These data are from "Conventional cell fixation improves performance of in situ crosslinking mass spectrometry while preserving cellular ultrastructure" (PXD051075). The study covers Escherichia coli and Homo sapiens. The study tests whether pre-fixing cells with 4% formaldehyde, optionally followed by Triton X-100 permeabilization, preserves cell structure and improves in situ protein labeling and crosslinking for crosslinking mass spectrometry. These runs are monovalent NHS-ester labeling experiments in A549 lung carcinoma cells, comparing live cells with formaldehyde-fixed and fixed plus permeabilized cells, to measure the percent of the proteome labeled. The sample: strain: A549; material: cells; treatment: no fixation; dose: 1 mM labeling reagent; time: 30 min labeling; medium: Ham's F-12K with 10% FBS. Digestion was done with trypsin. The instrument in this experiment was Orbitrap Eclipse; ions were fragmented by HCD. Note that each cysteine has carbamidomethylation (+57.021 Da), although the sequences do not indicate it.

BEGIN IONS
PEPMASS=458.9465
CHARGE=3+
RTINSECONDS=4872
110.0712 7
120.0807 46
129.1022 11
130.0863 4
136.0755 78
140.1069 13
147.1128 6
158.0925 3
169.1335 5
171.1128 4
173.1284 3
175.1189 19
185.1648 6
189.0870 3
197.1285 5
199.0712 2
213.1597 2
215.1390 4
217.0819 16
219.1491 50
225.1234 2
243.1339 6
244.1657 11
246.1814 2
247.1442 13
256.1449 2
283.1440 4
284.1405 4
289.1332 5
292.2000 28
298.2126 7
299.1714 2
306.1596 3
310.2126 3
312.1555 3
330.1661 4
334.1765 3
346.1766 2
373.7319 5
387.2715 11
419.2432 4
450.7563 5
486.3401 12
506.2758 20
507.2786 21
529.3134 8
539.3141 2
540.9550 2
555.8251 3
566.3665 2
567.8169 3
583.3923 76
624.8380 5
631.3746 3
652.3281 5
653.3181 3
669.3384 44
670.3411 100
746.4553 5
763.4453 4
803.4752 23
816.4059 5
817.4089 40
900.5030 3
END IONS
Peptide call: LK(prop)K(prop)NIHPWVK
Posterior probability: 0.40
Interpreted peaks:
| m/z | ion |
|---|---|
| 110.0712 | Imm-H |
| 129.1022 | y1-18 |
| 130.0863 | y1-17 |
| 147.1128 | y1 |
| 246.1814 | y2 |
| 298.2126 | b2 |
| 529.3134 | y4 |
| 539.3141 | y8(2+) |
| 631.3746 | y9(2+) |